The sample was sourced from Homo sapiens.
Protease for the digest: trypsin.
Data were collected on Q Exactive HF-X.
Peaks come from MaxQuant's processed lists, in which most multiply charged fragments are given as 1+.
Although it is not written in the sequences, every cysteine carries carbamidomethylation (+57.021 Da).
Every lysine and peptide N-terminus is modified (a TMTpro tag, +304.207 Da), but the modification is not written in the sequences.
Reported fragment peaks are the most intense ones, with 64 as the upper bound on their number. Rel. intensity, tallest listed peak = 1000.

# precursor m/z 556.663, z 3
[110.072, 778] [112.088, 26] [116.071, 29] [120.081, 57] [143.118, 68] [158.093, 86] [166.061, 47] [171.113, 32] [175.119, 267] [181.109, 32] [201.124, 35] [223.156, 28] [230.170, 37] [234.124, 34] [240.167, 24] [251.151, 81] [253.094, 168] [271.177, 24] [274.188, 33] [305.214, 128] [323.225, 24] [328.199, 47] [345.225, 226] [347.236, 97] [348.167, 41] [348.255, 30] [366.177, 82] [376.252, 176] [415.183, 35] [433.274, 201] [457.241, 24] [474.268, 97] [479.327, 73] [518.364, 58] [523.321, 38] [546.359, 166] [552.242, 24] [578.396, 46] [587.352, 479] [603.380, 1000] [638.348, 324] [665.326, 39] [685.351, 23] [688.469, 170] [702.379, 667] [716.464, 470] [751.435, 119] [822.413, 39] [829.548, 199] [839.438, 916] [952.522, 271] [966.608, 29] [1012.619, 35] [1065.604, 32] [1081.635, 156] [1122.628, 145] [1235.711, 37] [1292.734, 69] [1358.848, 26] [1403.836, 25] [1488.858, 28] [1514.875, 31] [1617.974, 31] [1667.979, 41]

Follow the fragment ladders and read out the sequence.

Neutral mass 1666.967 Da (precursor m/z 556.663, 3+).

We read the y series from the C-terminus, starting from water plus a proton (19.018):
y1 175.119: +156.101 = R
y3 345.225: +170.106 = a gap that could be A + V, or G + L/I
y4 474.268: +129.043 = E
y5 587.352: +113.084 = L/I
y6 702.379: +115.027 = D
y7 839.438: +137.059 = H
y8 952.522: +113.084 = L/I
y9 1065.604: +113.082 = L/I
y10 1122.628: +57.024 = G
y11 1235.711: +113.083 = L/I
y12 1292.734: +57.023 = G
MH+ - last y ion: 375.24 = A with the terminal +304.21

b series read N-terminus first; origin at a proton (1.007):
b1 376.252: +375.245 = A with the terminal +304.21
b2 433.274: +57.022 = G
b3 546.359: +113.085 = L/I
b4 603.380: +57.021 = G
b5 716.464: +113.084 = L/I
b6 829.548: +113.084 = L/I
b7 966.608: +137.060 = H
b8 1081.635: +115.027 = D

Together the steps give AGLGLLHDLE[170.106 Da]R, with each open stretch written as its mass. I and L are not distinguished.

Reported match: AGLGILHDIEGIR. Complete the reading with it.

GI weighs 170.106, for the gap of 170.106.
Calculated mass 1666.969 Da; observed 1666.967 Da.

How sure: firm
Identified fragments: 110.072 (immonium H), 112.088 (immonium R-NH3), 143.118 (internal-GL-CO), 158.093 (y1-NH3), 171.113 (internal-GL), 175.119 (y1), 223.156 (internal-LH-CO), 251.151 (internal-LH), 253.094 (internal-HD), 271.177 (y2-NH3), 305.214 (tag ion), 328.199 (y3-NH3), 345.225 (y3), 348.255 (a1), 366.177 (internal-LHD), 376.252 (b1), 415.183 (internal-DIEG), 433.274 (b2), 457.241 (y4-NH3), 474.268 (y4), 518.364 (a3), 546.359 (b3), 587.352 (y5), 603.380 (b4), 685.351 (y6-NH3), 688.469 (a5), 702.379 (y6), 716.464 (b5), 822.413 (y7-NH3), 829.548 (b6), 839.438 (y7), 952.522 (y8), 966.608 (b7), 1065.604 (y9), 1081.635 (b8), 1122.628 (y10), 1235.711 (y11), 1292.734 (y12), 1667.979 (precursor)